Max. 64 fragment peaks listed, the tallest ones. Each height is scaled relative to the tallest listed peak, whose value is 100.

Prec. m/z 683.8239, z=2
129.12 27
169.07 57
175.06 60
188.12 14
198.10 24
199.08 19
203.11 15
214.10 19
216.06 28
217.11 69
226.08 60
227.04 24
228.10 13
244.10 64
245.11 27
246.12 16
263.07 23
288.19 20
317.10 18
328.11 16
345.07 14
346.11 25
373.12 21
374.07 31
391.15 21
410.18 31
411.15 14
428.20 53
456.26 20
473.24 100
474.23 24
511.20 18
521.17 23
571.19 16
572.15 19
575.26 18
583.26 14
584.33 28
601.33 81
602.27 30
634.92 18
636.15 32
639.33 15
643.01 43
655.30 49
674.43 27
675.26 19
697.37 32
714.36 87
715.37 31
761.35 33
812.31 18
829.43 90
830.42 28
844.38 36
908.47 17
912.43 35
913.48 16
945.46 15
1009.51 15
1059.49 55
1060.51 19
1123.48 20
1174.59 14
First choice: QDFM[+15.9949]DLQGQLR
Confidence: near certain, 99%
PTMs: oxidation on M4; Calculated mass: 1365.6347 Da; Error: -1.1 ppm; Share of listed intensity explained: 47%; Source protein: Carnitine O-acetyltransferase (Crat, Q704S8); Order not fixed by the main ion series: Q1-D2, G8-Q9
Labelled peaks: y1 175.06, a2 216.06, b2-H2O 226.08, b2 244.10, y2 288.19, b3-H2O 373.12, b3-NH3 374.07, b3 391.15, y4-NH3 456.26, y4 473.24, y4 13C 474.23, b4-NH3 521.17, y5-H2O 583.26, y5-NH3 584.33, y5 601.33, y5 13C 602.27, b5-NH3 636.15, y6 714.36, y6 13C 715.37, y7 829.43, y7 13C 830.42, y9 1123.48, b10-H2O 1174.59

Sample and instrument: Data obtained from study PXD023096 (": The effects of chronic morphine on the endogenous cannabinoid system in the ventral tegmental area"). The sample was prepared from Rattus norvegicus. Conditions of this sample: strain: Sprague Dawley; material: ventral tegmental area tissue; extract: RIPA lysate, SDS-PAGE in-gel trypsin digest. The instrument was Orbitrap Fusion Lumos. MS2 resolution: low (0.5 m/z tolerance).